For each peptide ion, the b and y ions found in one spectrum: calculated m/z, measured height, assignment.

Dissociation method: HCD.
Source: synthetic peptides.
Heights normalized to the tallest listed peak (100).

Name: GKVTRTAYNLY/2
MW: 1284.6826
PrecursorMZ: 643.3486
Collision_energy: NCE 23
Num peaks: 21
182.081 6 y1+
186.124 8 b2+
285.192 3 b3+
295.165 11 y2+
357.716 1 b7++
386.240 1 b4+
409.208 3 y3+
439.248 2 b8++
496.270 38 b9++
542.341 3 b5+
552.812 100 b10++
572.271 2 y4+
614.838 1 y10++
714.426 7 b7+
744.356 1 y6+
877.489 11 b8+
900.457 2 y7+
991.532 20 b9+
1001.505 8 y8+
1100.573 12 y9+
1104.616 7 b10+

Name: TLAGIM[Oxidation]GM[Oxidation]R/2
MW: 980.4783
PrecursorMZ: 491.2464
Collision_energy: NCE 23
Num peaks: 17
175.119 3 y1+
215.139 48 b2+
286.176 14 b3+
320.151 3 y5++
322.154 1 y2+
343.198 6 b4+
348.662 3 y6++
379.176 8 y3+
384.181 62 y7++
440.723 8 y8++
456.282 4 b5+
526.211 22 y4+
603.317 2 b6+
639.295 7 y5+
696.317 44 y6+
767.354 100 y7+
880.438 1 y8+

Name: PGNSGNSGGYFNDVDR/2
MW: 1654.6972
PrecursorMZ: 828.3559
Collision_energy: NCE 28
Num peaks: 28
155.081 19 b2+
175.119 57 y1+
269.124 53 b3+
290.146 24 y2+
356.156 31 b4+
389.214 53 y3+
413.178 9 b5+
504.241 17 y4+
527.221 28 b6+
614.253 16 b7+
618.284 31 y5+
751.319 10 y14++
765.353 50 y6+
779.829 8 y15++
891.359 9 b10+
928.416 26 y7+
985.437 40 y8+
1038.427 7 b11+
1042.459 100 y9+
1129.491 80 y10+
1152.470 7 b12+
1243.534 36 y11+
1267.497 19 b13+
1300.555 54 y12+
1387.587 39 y13+
1481.593 20 b15+
1501.630 8 y14+
1558.652 18 y15+

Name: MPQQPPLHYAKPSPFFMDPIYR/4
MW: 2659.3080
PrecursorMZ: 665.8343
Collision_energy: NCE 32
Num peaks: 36
175.119 6 y1+
229.101 4 b2+
274.663 11 y4++
332.177 2 y5++
338.182 3 y2+
357.159 5 b3+
451.266 3 y3+
465.237 4 b8++
485.218 11 b4+
546.768 1 b9++
548.319 100 y4+
582.270 3 b5+
582.287 3 b10++
593.292 8 y9++
622.984 2 b16+++
623.643 5 y15+++
646.334 4 b11++
661.338 7 y16+++
663.346 23 y5+
685.334 4 y11++
693.689 2 y17+++
694.861 2 b12++
726.040 13 y18+++
738.377 2 b13++
749.382 2 y12++
792.407 4 b7+
794.387 26 y6+
843.763 6 y21+++
866.432 6 y14++
934.961 4 y15++
941.455 26 y7+
1040.030 3 y17++
1088.556 19 y18++
1185.576 5 y9+
1272.608 3 y10+
1369.661 8 y11+

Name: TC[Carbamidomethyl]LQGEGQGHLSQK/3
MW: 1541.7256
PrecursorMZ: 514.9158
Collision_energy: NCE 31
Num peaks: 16
147.113 18 y1+
262.086 80 b2+
275.171 5 y2+
335.188 4 y6++
362.203 25 y3+
375.170 16 b3+
427.728 20 y8++
475.287 8 y4+
503.228 8 b4+
520.760 61 y10++
584.789 42 y11++
641.331 100 y12++
669.368 22 y6+
721.346 17 y13++
854.448 18 y8+
1040.512 37 y10+

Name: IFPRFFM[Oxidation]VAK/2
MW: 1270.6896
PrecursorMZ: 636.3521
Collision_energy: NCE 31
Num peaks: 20
147.113 90 y1+
218.150 100 y2+
261.160 65 b2+
317.218 19 y3+
404.729 7 b6++
464.254 13 y4+
478.247 44 b7++
506.276 96 y8++
514.314 9 b4+
527.781 10 b8++
563.299 2 b9++
579.810 32 y9++
661.382 3 b5+
758.391 7 y6+
808.450 19 b6+
955.486 57 b7+
1011.544 93 y8+
1054.554 47 b8+
1125.591 65 b9+
1158.613 11 y9+